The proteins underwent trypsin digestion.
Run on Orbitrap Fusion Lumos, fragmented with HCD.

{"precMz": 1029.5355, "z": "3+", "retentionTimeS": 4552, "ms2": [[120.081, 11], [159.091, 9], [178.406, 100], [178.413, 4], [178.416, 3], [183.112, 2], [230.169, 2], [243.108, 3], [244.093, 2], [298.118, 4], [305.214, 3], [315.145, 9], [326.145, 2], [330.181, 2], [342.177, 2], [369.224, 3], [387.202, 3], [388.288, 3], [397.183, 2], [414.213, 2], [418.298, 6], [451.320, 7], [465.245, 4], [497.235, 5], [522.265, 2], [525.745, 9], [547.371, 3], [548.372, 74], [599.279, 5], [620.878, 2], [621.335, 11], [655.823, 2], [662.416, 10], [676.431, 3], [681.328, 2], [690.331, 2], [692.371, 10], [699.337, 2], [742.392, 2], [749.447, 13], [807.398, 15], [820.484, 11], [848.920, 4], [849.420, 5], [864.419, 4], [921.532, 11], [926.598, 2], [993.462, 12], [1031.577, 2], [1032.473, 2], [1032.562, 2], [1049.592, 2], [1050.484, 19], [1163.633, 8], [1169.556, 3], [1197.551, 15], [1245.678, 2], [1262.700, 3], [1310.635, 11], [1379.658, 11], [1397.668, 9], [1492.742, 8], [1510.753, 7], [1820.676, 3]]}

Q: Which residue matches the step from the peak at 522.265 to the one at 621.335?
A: The residue matching the gap of 99.070 is valine (V), residue mass 99.068.

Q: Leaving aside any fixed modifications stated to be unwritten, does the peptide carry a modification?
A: Affirmative: a TMTpro tag on the N-terminus, carbamidomethylation on C1 and a TMTpro tag on K23.

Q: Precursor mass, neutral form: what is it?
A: 3085.585 Da; that is (m/z − 1.00728) times 3.

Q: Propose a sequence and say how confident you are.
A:
- [+304.2071]-C[+57.0215]GVADGEGFLSIWQVNQTASNPK[+304.2071] | 0.99

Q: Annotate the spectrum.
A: 451.320 (y1), 548.372 (y2), 662.416 (y3), 749.447 (y4), 820.484 (y5), 921.532 (y6), 1049.592 (y7), 1163.633 (y8), 1262.700 (y9), 465.245 (b1), 522.265 (b2), 621.335 (b3), 692.371 (b4), 807.398 (b5), 864.419 (b6), 993.462 (b7), 1050.484 (b8), 1197.551 (b9), 1310.635 (b10), 1397.668 (b11), 1510.753 (b12), 1031.577 (y7-18), 1032.562 (y7-17), 1245.678 (y9-17), 1032.473 (b8-18), 1379.658 (b11-18), 1492.742 (b12-18), 1169.556 (a9), 243.108 (internal NQ), 244.093 (internal ADG), 315.145 (internal WQ), 342.177 (internal QVN), 387.202 (internal SIW), 414.213 (internal WQV), 120.081 (immonium F), 159.091 (immonium W), 305.214 (tag ion)

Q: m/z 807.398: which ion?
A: The signal at m/z 807.398 corresponds to b5, namely the first 5 residues (CGVAD), charge 1+.

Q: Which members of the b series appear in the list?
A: b1, b2, b3, b4, b5, b6, b7, b8, b9, b10, b11 and b12.